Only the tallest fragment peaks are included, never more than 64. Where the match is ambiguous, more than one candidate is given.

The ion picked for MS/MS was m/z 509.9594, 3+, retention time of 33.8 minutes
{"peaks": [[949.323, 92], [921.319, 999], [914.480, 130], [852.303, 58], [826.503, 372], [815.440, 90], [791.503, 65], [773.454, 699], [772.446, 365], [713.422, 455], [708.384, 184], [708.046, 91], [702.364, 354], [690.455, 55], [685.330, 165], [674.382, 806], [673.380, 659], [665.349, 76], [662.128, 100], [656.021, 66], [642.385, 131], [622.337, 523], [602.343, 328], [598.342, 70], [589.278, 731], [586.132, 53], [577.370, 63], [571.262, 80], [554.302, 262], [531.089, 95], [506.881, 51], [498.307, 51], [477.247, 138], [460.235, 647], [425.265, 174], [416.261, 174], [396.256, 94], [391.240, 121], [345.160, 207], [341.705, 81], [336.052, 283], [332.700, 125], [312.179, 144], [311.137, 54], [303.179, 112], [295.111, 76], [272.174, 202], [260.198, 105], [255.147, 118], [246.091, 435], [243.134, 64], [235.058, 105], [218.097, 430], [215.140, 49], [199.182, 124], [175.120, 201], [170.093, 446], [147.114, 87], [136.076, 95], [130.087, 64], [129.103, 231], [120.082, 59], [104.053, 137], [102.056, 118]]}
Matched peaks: 175.120 y1; 272.174 y2; 460.235 y4; 589.278 y5; 702.364 y6; 815.440 y7; 642.385 b6; 713.422 b7; 826.503 b8; 255.147 y2-NH3; 571.262 y5-H2O; 685.330 y6-NH3; 102.056 Imm-E; 104.053 Imm-M
Rank 1: KLIDTAALLEGMPR
Est. probability: 99%
Modified residues: none
Elemental formula: C67H118N18O20S
Error: +4.8 ppm
Explained intensity: 28%
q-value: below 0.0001
From protein: DNA polymerase III subunit alpha (SAMN02745219_02804, A0A1M6K7D6)
Position in protein: 487-500
Observed mass: 1526.856 Da
Residues the ladder does not order: K1-A6, G11-M12
Apparently also in the isolation window: NMVAWLAGR, 2+, precursor 509.27. Ions: 246.091 b2; 303.179 y3; 345.160 b3; 416.261 y4; 602.343 y5; 673.380 y6; 772.446 y7

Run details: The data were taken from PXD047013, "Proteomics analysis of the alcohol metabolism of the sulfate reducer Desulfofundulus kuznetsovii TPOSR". Species: Desulfofundulus sp. TPOSR. Sample conditions: strain: TPOSR (DSM 110707); genome: GCF_011393055.1; material: cells; treatment: lactate (20 mM) as electron donor; time: mid-exponential phase. Proteins were subjected to digestion with trypsin. Acquisition: HCD on Orbitrap Exploris 480.